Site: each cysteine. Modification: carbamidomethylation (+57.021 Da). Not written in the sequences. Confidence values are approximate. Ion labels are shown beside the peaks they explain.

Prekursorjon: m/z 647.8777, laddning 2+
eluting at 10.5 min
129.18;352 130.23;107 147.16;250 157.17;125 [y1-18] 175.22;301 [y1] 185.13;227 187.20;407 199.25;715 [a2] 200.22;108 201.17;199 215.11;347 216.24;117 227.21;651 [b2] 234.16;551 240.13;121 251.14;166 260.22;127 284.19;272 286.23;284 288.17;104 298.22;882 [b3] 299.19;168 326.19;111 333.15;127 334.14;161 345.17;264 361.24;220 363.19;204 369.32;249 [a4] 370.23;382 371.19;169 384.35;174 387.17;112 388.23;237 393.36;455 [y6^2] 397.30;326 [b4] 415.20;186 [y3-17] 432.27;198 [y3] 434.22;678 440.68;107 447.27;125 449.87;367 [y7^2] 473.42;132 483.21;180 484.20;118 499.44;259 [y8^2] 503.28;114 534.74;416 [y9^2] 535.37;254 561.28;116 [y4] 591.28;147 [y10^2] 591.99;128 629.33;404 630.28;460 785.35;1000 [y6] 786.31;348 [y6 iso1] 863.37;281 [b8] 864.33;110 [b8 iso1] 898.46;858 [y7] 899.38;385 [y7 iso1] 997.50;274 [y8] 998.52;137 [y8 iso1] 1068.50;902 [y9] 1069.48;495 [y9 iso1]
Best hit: IIAVIHSEKER (confidence 99%)
PTMs: none | Formula: C57H99N17O17 | Precursor mass error: +0.3 ppm | Share of listed intensity explained: 54% | Bonds covered: 8 of 10 | Protein match: Exoribonuclease 2 (rnb, Q8X7D6) | Organism: Escherichia coli | Measured neutral mass: 1293.741 Da

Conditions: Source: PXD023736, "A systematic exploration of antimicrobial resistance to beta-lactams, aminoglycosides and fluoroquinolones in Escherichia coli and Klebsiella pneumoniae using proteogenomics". Organism(s): Escherichia coli. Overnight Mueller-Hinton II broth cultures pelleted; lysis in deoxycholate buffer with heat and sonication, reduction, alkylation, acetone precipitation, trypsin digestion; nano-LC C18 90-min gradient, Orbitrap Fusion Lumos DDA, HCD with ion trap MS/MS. Sample conditions: material: cell pellet; medium: Mueller-Hinton II broth; time: overnight culture. The peptides result from digestion with trypsin. Acquisition: HCD on Orbitrap Fusion Lumos. Fragment masses are of low resolution, good to about 0.5 m/z.